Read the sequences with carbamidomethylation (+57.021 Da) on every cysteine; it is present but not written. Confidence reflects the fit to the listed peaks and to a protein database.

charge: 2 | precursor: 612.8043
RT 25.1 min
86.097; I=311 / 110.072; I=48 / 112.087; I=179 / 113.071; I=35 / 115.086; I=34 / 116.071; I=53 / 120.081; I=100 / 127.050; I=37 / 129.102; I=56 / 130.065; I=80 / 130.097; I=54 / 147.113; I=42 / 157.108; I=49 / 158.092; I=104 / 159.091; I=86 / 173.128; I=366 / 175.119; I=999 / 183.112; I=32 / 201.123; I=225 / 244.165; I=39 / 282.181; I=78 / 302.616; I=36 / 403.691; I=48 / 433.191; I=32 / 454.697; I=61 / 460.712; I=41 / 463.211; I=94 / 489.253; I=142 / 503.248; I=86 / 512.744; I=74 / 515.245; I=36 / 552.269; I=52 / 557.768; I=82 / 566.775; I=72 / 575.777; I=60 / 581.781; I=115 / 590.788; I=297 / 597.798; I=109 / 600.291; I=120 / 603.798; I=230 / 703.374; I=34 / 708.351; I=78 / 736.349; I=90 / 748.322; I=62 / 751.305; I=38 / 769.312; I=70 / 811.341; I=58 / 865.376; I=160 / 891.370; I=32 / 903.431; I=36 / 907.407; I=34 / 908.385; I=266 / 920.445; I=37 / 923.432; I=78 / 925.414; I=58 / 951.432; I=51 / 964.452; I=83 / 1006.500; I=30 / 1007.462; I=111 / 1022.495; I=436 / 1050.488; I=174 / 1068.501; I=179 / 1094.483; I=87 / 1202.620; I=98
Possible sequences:
#1 LSVPTSEWQR with a sodium ion in place of a proton (+21.982 Da); the site is not settled (35%)
#2 something unlisted (65%)
Peak identities:
| m/z | ion |
|---|---|
| 86.097 | imm. L/I |
| 112.087 | imm. R-NH3 |
| 157.108 | y1-H2O |
| 158.092 | y1-NH3 |
| 159.091 | imm. W |
| 173.128 | a2 |
| 175.119 | y1 |
| 183.112 | b2-H2O |
| 201.123 | b2 |
| 282.181 | b3-H2O |
| 454.697 | y7-NH3²⁺ |
| 463.211 | y7²⁺ |
| 489.253 | y3 |
| 512.744 | y8²⁺ |
| 603.798 | precursor-H2O²⁺ |
| 708.351 | a7 |
| 736.349 | b7 |
| 751.305 | int. PTSE(na)WQ |
| 811.341 | y6-NH3 |
| 907.407 | y7-H2O |
| 908.385 | y7-NH3 |
| 925.414 | y7 |
| 1007.462 | y8-NH3 |
| 1022.495 | a9 |
| 1050.488 | b9 |
| 1094.483 | y9-NH3 |

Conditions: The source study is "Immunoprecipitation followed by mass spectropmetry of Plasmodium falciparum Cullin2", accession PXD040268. The sample was obtained from Plasmodium falciparum 3D7. Conditions of this sample: material: asexual blood-stage parasites (saponin-isolated); genotype: PfCullin-2-cDDHA knock-in (HA-tagged); treatment: bait PfCullin-2-HA; extract: anti-HA immunoprecipitate. The proteins underwent trypsin digestion. Data were collected with HCD fragmentation on Q Exactive HF.